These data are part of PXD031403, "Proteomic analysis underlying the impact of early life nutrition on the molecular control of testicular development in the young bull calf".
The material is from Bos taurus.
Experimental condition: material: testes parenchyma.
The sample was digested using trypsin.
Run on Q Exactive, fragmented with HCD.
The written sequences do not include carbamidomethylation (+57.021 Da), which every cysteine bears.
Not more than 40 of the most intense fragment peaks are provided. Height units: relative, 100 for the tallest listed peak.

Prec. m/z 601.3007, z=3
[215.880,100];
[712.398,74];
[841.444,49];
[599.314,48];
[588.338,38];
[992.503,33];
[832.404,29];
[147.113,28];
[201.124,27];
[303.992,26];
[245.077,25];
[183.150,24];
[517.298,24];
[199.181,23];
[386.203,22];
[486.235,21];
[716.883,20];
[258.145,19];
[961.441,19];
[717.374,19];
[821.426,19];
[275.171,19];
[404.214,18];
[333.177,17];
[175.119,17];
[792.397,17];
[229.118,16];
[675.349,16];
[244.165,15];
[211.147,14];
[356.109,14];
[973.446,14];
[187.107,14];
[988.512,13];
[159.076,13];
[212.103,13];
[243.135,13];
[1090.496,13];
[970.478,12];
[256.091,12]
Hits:
  DVRDLLEEDEALEQK - 99%
Modifications: none; Calculated monoisotopic mass: 1800.8741 Da; Matched intensity: 57%; Source protein: Tyrosine-protein phosphatase non-receptor type 23 (PTPN23, E1BIU7); Residues: 458-472
Ion assignments: 147.11 y1, 187.11 a2, 201.12 internal-DL-28, 229.12 internal-DL, 243.14 internal-LE, 245.08 internal-ED, 258.15 y2-17, 275.17 y2, 386.20 y3-18, 404.21 y3, 486.24 b4, 517.30 y4, 588.34 y5, 599.31 b5, 712.40 b6, 717.37 y6, 832.40 y7, 841.44 b7, 961.44 y8, 970.48 b8, 1090.50 y9